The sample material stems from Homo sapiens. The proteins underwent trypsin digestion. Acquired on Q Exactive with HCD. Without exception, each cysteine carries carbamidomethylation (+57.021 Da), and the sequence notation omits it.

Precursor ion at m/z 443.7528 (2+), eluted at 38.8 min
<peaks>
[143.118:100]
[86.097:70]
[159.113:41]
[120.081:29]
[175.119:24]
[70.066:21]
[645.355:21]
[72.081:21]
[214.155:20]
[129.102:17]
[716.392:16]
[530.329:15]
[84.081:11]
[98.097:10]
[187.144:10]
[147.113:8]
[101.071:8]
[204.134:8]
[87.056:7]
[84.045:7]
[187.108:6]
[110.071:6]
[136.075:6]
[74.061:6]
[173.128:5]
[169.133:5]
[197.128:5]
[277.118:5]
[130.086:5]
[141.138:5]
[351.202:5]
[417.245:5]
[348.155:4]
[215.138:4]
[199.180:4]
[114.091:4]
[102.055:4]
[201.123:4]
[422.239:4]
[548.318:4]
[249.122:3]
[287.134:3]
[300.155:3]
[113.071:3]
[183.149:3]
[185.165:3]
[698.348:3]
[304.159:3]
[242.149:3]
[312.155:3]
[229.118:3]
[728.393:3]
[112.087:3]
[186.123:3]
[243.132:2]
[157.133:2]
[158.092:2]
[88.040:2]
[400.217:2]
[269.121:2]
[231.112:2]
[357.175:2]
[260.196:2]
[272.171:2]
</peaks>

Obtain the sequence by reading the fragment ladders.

The precursor sits at m/z 443.7528 with charge 2+, so the neutral mass is 885.491 Da.

For the y series, read from the C-terminus and start from water plus a proton (19.018):
y1 175.119: +156.101 = R
y2 304.159: +129.040 = E
y3 417.245: +113.086 = L/I
y4 530.329: +113.084 = L/I
y5 645.355: +115.026 = D
From the final y ion to the full peptide (MH+): 241.14 = a gap, perhaps L/I + Q

Reading from the N-terminal end, the b series starts at a proton (1.007):
b2 242.149: +241.142 = a gap, perhaps L/I + Q
b3 357.175: +115.026 = D

What the steps support is (241.142 Da)DLLER; they leave the rest open. Any L could be I.

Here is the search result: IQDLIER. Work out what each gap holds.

241.142 = IQ (calculated 241.143)
The whole peptide comes to 885.492 Da, against 885.491 measured.

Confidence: very high
Fragment matches: 86.10 imm. L/I | 175.12 y(1) | 645.36 y(5) | 214.16 a(2) | 530.33 y(4) | 101.07 imm. Q | 84.05 imm. E-H2O | 417.25 y(3) | 102.06 imm. E | 287.13 y(2)-NH3 | 304.16 y(2) | 242.15 b(2) | 112.09 imm. R-NH3 | 158.09 y(1)-NH3 | 88.04 imm. D | 400.22 y(3)-NH3 | 357.18 b(3)